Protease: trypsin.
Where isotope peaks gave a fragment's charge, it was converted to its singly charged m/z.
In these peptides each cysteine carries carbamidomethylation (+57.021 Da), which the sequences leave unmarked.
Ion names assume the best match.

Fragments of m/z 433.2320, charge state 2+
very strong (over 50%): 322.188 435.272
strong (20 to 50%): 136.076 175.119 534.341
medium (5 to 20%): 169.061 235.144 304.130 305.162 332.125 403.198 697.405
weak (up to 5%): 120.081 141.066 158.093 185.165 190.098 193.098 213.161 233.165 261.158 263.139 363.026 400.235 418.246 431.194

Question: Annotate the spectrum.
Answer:
ion	m/z
y3	435.272
y2	322.188
imm(Y)	136.076
y4	534.341
y1	175.119
a4	403.198
y2-NH3	305.162
internal-YV-CO	235.144
a3	304.130
b3	332.125
y5	697.405
b2	169.061
b4	431.194
y3-NH3	418.246
internal-IF-CO	233.165
internal-IF	261.158
y1-NH3	158.093
internal-VI-CO	185.165
imm(F)	120.081
internal-YV	263.139
a2	141.066
internal-VI	213.161

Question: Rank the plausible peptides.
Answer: [-17.0265]-QGYVIFR
Certainty: 0.99
Alternatives: nothing close

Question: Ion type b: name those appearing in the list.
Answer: b2, b3 and b4.

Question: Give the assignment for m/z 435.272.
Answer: Peak m/z 435.272 -> y3: the last 3 residues (IFR), charge 1+.

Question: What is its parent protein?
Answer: Ribosomal protein L15 (LOC113505787, A0A7E5WU94, Trichoplusia ni), residues 57 to 63.